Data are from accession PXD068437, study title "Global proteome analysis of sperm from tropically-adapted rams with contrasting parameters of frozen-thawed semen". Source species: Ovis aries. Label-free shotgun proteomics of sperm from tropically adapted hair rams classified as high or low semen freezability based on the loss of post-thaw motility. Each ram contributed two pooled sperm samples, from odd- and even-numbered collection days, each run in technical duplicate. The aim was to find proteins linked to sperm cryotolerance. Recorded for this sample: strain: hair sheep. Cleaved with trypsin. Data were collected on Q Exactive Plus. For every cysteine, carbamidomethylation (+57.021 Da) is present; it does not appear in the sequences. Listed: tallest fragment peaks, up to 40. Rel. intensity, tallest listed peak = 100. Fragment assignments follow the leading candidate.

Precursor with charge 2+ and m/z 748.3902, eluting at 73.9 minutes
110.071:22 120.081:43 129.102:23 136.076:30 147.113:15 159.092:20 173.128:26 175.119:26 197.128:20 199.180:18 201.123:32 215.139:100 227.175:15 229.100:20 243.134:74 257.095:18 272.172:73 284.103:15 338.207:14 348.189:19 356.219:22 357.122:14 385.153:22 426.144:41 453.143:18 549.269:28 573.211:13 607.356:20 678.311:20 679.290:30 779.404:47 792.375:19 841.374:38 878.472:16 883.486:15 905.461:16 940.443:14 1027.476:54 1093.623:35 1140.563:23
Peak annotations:
129.102 → y1-H2O
136.076 → imm(Y)
147.113 → y1
215.139 → a2
243.134 → b2
338.207 → b3-H2O
356.219 → b3
453.143 → internal YEC
549.269 → y4
678.311 → y5
841.374 → y6
940.443 → y7
1027.476 → y8
1140.563 → y9
Candidate: EILLSVYECIEK (firm)
Mods: only the fixed ones; Error: +1.2 ppm; Share of listed intensity explained: 42%; Cleavages seen: 8 of 11; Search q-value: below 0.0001; Precursor neutral mass: 1494.766 Da